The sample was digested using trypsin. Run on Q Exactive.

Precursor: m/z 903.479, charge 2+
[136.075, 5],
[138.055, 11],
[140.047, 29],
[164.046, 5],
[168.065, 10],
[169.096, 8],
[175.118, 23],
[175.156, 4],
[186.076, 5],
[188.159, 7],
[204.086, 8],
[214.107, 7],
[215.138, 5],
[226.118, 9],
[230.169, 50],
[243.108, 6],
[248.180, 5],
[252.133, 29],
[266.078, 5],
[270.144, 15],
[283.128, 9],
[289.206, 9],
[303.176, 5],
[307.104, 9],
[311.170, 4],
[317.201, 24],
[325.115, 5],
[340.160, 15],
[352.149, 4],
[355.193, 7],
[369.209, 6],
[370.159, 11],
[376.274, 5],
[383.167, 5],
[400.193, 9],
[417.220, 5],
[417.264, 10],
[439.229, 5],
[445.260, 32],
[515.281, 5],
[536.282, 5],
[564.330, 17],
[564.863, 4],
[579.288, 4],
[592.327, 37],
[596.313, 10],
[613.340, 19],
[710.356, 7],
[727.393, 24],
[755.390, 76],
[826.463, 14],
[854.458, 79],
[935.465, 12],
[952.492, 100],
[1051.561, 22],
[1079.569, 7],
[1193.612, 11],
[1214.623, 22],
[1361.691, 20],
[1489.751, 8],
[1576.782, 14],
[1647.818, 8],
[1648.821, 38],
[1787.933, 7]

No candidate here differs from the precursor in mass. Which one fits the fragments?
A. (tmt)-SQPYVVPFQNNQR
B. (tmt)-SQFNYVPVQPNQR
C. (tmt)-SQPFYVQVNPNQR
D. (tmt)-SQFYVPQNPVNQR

D, (tmt)-SQFYVPQNPVNQR.

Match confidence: firm
Assignments: 175.118 y1 | 303.176 y2 | 417.220 y3 | 613.340 y5 | 952.492 y8 | 1051.561 y9 | 1214.623 y10 | 1361.691 y11 | 1489.751 y12 | 317.201 b1 | 445.260 b2 | 592.327 b3 | 755.390 b4 | 854.458 b5 | 1079.569 b7 | 1193.612 b8 | 400.193 y3-NH3 | 596.313 y5-NH3 | 710.356 y6-NH3 | 935.465 y8-NH3 | 289.206 a1 | 417.264 a2 | 564.330 a3 | 727.393 a4 | 826.463 a5 | 226.118 internal-PQ | 243.108 internal-QN | 311.170 internal-NPV | 340.160 internal-PQN | 439.229 internal-VPQN | 536.282 internal-PQNPV | 136.075 Imm-Y | 230.169 intact tag